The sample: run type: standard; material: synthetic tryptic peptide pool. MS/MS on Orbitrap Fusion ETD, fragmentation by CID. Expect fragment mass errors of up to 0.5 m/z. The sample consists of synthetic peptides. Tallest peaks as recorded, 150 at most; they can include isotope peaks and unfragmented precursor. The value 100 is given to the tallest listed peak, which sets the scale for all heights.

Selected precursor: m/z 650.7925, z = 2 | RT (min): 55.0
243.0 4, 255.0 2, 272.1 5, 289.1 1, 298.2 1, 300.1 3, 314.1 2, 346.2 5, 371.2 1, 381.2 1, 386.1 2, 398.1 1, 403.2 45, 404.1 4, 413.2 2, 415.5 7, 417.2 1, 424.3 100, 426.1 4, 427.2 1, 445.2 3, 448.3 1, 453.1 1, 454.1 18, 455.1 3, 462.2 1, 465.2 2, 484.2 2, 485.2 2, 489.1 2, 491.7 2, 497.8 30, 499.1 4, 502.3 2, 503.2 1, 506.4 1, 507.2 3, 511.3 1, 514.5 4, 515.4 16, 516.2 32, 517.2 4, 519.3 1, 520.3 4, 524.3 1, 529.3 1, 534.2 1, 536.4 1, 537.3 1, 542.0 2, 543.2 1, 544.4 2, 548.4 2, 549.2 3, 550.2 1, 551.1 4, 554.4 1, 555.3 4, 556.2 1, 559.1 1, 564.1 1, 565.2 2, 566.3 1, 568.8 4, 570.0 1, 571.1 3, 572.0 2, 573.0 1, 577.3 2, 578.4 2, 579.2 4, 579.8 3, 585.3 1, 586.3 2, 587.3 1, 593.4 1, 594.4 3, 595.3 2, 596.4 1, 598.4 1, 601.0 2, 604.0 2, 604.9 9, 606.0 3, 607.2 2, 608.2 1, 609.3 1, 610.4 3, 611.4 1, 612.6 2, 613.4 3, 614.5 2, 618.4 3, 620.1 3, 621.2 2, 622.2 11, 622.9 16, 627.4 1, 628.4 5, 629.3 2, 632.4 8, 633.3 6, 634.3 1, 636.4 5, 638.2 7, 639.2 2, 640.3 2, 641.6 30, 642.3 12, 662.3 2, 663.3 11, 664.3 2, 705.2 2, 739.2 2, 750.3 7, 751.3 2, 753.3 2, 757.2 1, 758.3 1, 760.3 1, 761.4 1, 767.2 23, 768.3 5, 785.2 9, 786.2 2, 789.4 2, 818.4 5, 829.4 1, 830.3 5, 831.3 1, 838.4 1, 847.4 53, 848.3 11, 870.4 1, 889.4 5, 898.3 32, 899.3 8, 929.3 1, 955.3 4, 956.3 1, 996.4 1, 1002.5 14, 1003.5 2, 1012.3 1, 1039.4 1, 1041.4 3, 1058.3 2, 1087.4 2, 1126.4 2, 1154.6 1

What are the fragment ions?
346.2 y3 +GNR | 403.2 y4 +G | 516.2 y5 +L | 663.3 y6 +F | 750.3 y7 +S | 847.4 y8 +P | 424.3 y8++ | 497.8 y9++ +F | 454.1 b3 +C(pyrocam)YF | 551.1 b4 +P | 638.2 b5 +S | 785.2 b6 +F | 898.3 b7 +L | 955.3 b8 +G | 272.1 y2-NH3 | 386.1 y4-NH3 | 620.1 b5-H2O | 767.2 b6-H2O | 426.1 a3 | 641.6 p-H2O++ | 404.1 y4 isotope | 455.1 b3 isotope | 517.2 y5 isotope | 621.2 b5-H2O isotope | 639.2 b5 isotope | 664.3 y6 isotope | 751.3 y7 isotope | 768.3 b6-H2O isotope | 786.2 b6 isotope | 848.3 y8 isotope | 899.3 b7 isotope | 956.3 b8 isotope

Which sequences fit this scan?
1. C(pyrocam)YFPSFLGGNR 0.90

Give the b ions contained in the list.
b3, b4, b5, b6, b7 and b8.

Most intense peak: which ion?
Ion y8++ is the peak at m/z 424.3: the last 8 residues (PSFLGGNR), charge 2+.

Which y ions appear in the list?
y3, y4, y5, y6, y7, y8 and y9.

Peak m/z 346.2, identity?
The ion observed at m/z 346.2 is y3. It represents the last 3 residues (GNR), charge 1+.